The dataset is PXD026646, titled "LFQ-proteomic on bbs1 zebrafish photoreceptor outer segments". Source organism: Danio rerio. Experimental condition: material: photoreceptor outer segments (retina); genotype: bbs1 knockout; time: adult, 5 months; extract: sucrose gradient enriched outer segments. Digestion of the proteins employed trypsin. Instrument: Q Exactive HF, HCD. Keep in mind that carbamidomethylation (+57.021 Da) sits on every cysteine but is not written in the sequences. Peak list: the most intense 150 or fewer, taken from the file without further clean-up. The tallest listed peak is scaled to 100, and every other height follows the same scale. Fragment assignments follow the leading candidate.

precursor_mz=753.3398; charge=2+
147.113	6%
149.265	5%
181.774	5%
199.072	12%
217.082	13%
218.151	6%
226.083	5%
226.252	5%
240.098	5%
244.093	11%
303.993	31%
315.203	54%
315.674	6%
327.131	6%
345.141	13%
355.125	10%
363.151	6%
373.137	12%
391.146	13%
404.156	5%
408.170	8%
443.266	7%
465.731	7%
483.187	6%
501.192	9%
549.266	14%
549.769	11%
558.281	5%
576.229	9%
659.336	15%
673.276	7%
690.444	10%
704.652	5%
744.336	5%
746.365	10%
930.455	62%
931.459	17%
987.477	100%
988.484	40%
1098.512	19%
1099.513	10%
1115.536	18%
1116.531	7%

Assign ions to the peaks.
987.477 -> y10 | 930.455 -> y9 | 315.203 -> y3 | 988.484 -> y10 iso1 | 1098.512 -> y11-NH3 | 1115.536 -> y11 | 931.459 -> y9 iso1 | 659.336 -> y6 | 549.266 -> y11-H2O^2+ | 217.082 -> internal-SE | 345.141 -> internal-SEQ | 391.146 -> b4 | 373.137 -> b4-H2O | 199.072 -> internal-SE-H2O | 549.769 -> y11-H2O^2+ iso1 | 244.093 -> b3-H2O | 1099.513 -> y11-NH3 iso1 | 746.365 -> y7 | 576.229 -> b6 | 501.192 -> b5-H2O | 443.266 -> y4 | 673.276 -> b7 | 1116.531 -> y11 iso1 | 465.731 -> y9^2+ | 363.151 -> a4 | 218.151 -> y2 | 327.131 -> internal-SEQ-H2O | 147.113 -> y1 | 744.336 -> p-H2O^2+ | 558.281 -> y11^2+

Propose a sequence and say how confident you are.
- SSSEQGPSSSEQPAK (prob. 99%)

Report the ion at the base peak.
m/z 987.477 is due to y10, that is, the last 10 residues (GPSSSEQPAK), charge 1+.

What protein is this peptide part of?
Solute carrier family 2, facilitated glucose transporter member 5 (slc2a3a, A0A8M2B5Y7), residues 536 to 550.

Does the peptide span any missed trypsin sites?
Zero.